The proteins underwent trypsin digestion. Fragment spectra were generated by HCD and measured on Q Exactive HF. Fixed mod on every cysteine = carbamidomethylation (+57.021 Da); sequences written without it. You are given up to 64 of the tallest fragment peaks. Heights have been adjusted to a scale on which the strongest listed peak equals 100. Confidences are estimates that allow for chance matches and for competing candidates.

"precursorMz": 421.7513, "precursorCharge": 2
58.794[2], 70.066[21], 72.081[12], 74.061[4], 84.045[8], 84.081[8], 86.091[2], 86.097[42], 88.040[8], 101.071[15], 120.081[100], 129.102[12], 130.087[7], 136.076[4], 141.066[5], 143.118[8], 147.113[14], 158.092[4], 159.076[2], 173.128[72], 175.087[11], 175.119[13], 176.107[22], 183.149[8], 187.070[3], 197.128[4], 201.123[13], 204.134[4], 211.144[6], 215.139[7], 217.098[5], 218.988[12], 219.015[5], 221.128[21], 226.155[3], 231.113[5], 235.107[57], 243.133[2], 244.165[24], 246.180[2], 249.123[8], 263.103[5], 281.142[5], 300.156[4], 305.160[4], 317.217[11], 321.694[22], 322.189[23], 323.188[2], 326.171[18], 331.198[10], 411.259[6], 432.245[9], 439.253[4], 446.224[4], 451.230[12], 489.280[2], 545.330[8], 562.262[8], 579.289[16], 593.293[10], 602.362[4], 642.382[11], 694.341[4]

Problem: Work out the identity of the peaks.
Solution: Imm-P at 70.066, Imm-V at 72.081, a1+ at 74.061, Imm-K-NH3 at 84.081, Imm-L/I at 86.097, Imm-D at 88.040, y1-H2O+ at 129.102, y1-NH3+ at 130.087, y1+ at 147.113, a2+ at 173.128, b2+ at 201.123, y2+ at 204.134, y3+ at 317.217, y6++ at 321.694, int(PLD) at 326.171, b4+ at 411.259, y4+ at 432.245, int(PLDI) at 439.253, y5+ at 545.330, y6+ at 642.382

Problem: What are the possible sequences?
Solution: TVPLDIGK, fairly confident, 90%
Another precursor seems to contribute: FTFDSPK [z=2] - y2+ at 244.165, b2+ at 249.123, y3+ at 331.198, y4+ at 446.224, y5+ at 593.293, y6+ at 694.341